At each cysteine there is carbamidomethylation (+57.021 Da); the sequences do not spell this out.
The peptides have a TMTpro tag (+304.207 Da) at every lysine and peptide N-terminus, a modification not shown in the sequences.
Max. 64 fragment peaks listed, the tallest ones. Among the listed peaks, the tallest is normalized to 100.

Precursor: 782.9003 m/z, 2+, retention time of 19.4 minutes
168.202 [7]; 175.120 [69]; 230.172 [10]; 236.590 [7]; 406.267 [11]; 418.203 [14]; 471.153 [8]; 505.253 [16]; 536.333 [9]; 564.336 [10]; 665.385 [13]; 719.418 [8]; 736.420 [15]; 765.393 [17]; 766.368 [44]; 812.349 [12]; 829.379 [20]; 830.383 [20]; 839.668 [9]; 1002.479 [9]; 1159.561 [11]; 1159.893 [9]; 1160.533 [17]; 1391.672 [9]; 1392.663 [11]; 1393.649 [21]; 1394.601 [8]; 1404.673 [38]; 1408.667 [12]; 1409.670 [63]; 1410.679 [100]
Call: TSATAPAGGEQDR (prob. 99%)
Modifications: only the fixed ones
Formula: C57[13C]7H106N18[15N]2O25
Calculated monoisotopic mass: 1563.7814 Da
Bonds covered: 6 of 12
Measured neutral mass: 1563.786 Da
Stretches of unproven order: S2-A3, P6-E10, Q11-D12
Peak annotations:
ion	m/z
y(1)	175.120
b(1)	406.267
y(3)	418.203
a(3)	536.333
b(3)	564.336
b(4)	665.385
b(5)	736.420
y(8)-NH3	812.349
y(8)	829.379
y(8) M+1	830.383
y(12)	1159.561

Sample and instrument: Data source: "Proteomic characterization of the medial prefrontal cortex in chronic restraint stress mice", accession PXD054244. The sample was taken from Mus musculus. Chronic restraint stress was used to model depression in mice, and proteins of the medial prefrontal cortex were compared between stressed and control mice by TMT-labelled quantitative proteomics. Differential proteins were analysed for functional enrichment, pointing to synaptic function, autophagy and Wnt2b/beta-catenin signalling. Sample conditions: material: medial prefrontal cortex. Proteolysis: trypsin. Instrument used: Orbitrap Fusion Lumos.